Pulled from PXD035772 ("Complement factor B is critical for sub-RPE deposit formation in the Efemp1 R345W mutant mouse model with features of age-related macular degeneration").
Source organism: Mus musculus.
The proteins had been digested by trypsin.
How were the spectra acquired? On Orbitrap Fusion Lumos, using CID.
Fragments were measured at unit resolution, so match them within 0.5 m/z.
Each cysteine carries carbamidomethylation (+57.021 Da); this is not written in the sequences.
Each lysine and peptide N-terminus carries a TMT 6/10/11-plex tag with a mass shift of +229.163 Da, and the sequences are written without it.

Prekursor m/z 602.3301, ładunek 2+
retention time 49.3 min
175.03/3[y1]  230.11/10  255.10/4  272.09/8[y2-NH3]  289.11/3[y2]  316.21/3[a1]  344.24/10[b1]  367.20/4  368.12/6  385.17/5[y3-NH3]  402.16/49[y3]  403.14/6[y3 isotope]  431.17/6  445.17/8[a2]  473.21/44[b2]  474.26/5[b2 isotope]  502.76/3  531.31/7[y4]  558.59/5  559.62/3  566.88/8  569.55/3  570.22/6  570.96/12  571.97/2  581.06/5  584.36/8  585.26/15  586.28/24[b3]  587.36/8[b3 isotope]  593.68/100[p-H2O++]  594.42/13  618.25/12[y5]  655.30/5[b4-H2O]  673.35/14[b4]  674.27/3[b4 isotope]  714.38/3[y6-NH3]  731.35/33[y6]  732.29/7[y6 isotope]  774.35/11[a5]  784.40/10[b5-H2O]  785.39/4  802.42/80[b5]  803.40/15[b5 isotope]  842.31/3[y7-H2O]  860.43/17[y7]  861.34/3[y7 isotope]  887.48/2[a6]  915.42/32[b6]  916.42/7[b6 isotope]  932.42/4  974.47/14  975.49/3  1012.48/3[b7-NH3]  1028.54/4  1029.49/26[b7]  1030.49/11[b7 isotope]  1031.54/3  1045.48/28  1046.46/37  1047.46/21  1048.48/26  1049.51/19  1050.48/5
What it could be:
  NEISELNR (very strong)
Modified residues: only the fixed ones
Chemical formula: C47[13C]4H87N14[15N]O18
Error: -0.1 ppm
Explained intensity: 67%
Cleavages seen: 7 of 7
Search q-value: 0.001
Taxon: Mus musculus